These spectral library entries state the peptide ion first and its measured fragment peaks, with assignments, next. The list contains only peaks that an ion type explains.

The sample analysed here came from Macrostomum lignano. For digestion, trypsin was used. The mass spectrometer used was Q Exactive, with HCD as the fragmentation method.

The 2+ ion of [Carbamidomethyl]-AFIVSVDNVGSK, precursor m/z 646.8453
101.071: 37 [a1]
120.081: 39 [immonium F]
129.066: 3 [b1]
129.102: 14 [y1-H2O]
130.086: 5 [y1-NH3]
147.113: 5 [y1]
157.097: 5 [internal-VG]
169.097: 3 [internal-VS-H2O]
185.165: 9 [internal-IV-CO]
187.108: 5 [internal-VS]
213.160: 5 [internal-IV]
215.102: 3 [internal-VD]
230.077: 3 [internal-DN]
233.165: 6 [internal-FI-CO]
234.144: 3 [y2]
248.139: 100 [a2]
261.159: 4 [internal-FI]
276.134: 62 [b2]
291.166: 14 [y3]
329.145: 4 [internal-VDN]
389.218: 15 [b3]
390.236: 6 [y4]
416.177: 3 [internal-SVDN]
487.248: 4 [y5-NH3]
504.278: 9 [y5]
619.304: 6 [y6]
718.373: 6 [y7]
805.403: 23 [y8]
904.473: 19 [y9]
1017.557: 13 [y10]
Reliability: 85%

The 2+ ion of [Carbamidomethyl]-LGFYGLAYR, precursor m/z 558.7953
112.087: 1 [immonium R-NH3]
120.081: 22 [immonium F]
136.076: 12 [immonium Y]
143.118: 100 [a1]
158.092: 3 [y1-NH3]
175.119: 11 [y1]
200.139: 13 [a2]
207.113: 2 [internal-AY-CO]
228.134: 30 [b2]
235.107: 1 [internal-AY]
242.150: 2 [internal-GLA]
321.155: 3 [y2-NH3]
338.182: 2 [y2]
368.160: 2 [internal-GFY]
375.202: 2 [b3]
392.192: 2 [y3-NH3]
405.213: 1 [internal-YGLA]
409.219: 3 [y3]
425.182: 1 [internal-GFYG]
522.302: 2 [y4]
579.324: 18 [y5]
725.361: 1 [y6-NH3]
742.387: 17 [y6]
889.456: 12 [y7]
946.477: 23 [y8]
Reliability: 85%

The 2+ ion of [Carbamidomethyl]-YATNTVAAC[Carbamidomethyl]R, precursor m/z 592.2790
112.087: 3 [immonium R-NH3]
133.043: 3 [immonium C(cam)]
136.076: 11 [immonium Y]
158.092: 4 [y1-NH3]
175.119: 17 [y1]
193.097: 100 [a1]
264.134: 43 [a2]
272.160: 7 [internal-TVA]
292.129: 12 [b2]
318.123: 5 [y2-NH3]
393.177: 2 [b3]
406.187: 5 [y3]
460.197: 3 [y4-NH3]
477.223: 15 [y4]
576.292: 11 [y5]
677.340: 10 [y6]
774.356: 2 [y7-NH3]
791.382: 12 [y7]
849.405: 3 [b8]
874.419: 2 [y8-H2O]
875.403: 5 [y8-NH3]
892.430: 33 [y8]
945.459: 4 [y9-H2O]
946.447: 3 [y9-NH3]
963.467: 10 [y9]
Reliability: 85%

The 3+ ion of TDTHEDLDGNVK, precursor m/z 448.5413
102.055: 13 [immonium E]
110.072: 93 [immonium H]
129.103: 100 [y1-H2O]
130.086: 61 [y1-NH3]
147.113: 82 [y1]
189.087: 41 [a2]
217.082: 30 [b2]
246.182: 32 [y2]
287.099: 52 [internal-DGN]
336.130: 12 [internal-DTH-H2O]
341.126: 6 [b6-H2O++]
354.142: 25 [internal-DTH]
360.225: 7 [y3]
364.125: 4 [internal-HED-H2O]
368.157: 16 [internal-THE]
382.135: 16 [internal-HED]
386.167: 18 [internal-DGNV]
400.220: 4 [y4-NH3]
417.246: 75 [y4]
437.177: 4 [b4-H2O]
455.187: 7 [b4]
483.184: 46 [internal-DTHE]
504.740: 4 [y9-H2O++]
513.747: 61 [y9++]
532.274: 65 [y5]
564.273: 26 [y10++]
612.777: 13 [y11-H2O++]
613.271: 5 [y11-NH3++]
621.786: 23 [y11++]
645.356: 26 [y6]
681.248: 22 [b6-H2O]
699.260: 22 [b6]
760.384: 33 [y7]
871.412: 14 [y8-H2O]
889.429: 50 [y8]
Reliability: 99%